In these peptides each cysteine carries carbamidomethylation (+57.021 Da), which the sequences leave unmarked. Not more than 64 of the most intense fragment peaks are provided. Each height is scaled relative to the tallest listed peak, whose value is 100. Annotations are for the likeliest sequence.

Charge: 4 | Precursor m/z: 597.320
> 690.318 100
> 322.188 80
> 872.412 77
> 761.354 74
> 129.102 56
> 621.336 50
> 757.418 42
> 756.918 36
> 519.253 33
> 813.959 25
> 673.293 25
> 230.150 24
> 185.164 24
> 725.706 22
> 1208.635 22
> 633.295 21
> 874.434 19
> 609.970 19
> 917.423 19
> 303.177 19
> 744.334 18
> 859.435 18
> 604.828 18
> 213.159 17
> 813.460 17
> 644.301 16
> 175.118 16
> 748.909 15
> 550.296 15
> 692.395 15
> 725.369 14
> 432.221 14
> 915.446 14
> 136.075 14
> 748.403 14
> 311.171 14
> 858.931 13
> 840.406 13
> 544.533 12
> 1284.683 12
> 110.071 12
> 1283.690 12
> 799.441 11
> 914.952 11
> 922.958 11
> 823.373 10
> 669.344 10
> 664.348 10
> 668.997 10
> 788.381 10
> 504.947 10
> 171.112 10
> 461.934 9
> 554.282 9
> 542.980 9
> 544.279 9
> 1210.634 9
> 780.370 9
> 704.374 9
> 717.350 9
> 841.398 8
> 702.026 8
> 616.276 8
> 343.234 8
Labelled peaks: 175.118 [y1 +R], 303.177 [y2 +Q], 432.221 [y3 +E], 519.253 [y4 +S], 633.295 [y5 +N], 690.318 [y6 +G], 761.354 [y7 +A], 874.434 [y8 +L], 230.150 [b2 +TK], 343.234 [b3 +L], 692.395 [b12^2+], 461.934 [b12^3+], 756.918 [b13^2+ +E], 504.947 [b13^3+], 813.460 [b14^2+ +L], 673.293 [y6-NH3], 744.334 [y7-NH3], 748.403 [b13-NH3^2+], 748.909 [b13-NH3^2+ 13C], 757.418 [b13^2+ 13C], 813.959 [b14^2+ 13C]
Candidate: TKLELKAKDLQDELAGNSEQR, 99%
PTMs: none
Calculated mass: 2385.2500 Da
Share of listed intensity explained: 42%
Backbone bonds with an ion: 11 of 20
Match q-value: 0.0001
From protein: Structural maintenance of chromosomes protein 3 (SMC3, Q9UQE7)
Location: 303-323
Species: Homo sapiens
Precursor neutral mass: 2385.251 Da
Order taken from the database: T1-K2, E4-D12

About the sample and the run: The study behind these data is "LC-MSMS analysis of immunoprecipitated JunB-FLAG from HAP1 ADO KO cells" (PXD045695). Organism: Homo sapiens. Sample details: strain: HAP1; material: cells; genotype: ADO knockout, transfected with JUNB-FLAG plasmid; health: chronic myelogenous leukemia derived cell line; treatment: non-targeting control siRNA; dose: 25 nM siRNA; medium: IMDM; extract: JUNB-FLAG immunoprecipitation (Flag-Trap), Arg-C digest. The spectra come from Orbitrap Eclipse, and fragmentation was by HCD.